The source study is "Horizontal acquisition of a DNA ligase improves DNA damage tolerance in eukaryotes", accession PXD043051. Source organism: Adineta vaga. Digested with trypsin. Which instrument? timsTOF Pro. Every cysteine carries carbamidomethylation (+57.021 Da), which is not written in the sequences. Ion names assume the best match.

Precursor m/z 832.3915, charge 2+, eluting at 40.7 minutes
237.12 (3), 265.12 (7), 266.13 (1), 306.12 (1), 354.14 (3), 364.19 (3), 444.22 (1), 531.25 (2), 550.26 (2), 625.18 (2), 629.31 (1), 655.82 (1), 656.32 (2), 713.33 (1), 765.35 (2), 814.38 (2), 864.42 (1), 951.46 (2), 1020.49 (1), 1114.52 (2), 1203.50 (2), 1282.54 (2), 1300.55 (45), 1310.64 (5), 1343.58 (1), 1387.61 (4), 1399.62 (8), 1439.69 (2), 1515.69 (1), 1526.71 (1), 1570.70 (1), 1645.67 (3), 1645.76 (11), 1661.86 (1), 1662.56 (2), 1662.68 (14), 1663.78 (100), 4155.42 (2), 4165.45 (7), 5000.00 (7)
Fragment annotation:
y4	444.22
y5	531.25
y7	765.35
y8	864.42
y9	951.46
y10	1114.52
y12	1310.64
y12 2+	655.82
y13	1439.69
y14	1526.71
b3	354.14
b5	550.26
b6	713.33
p	1663.78
y12 2+ isotope	656.32
Best candidate: HSEPVYSVSFSPDGR, probable
PTMs: none | Calculated monoisotopic mass: 1662.7638 Da | Matched intensity: 49% | Bond coverage: 9 of 14 | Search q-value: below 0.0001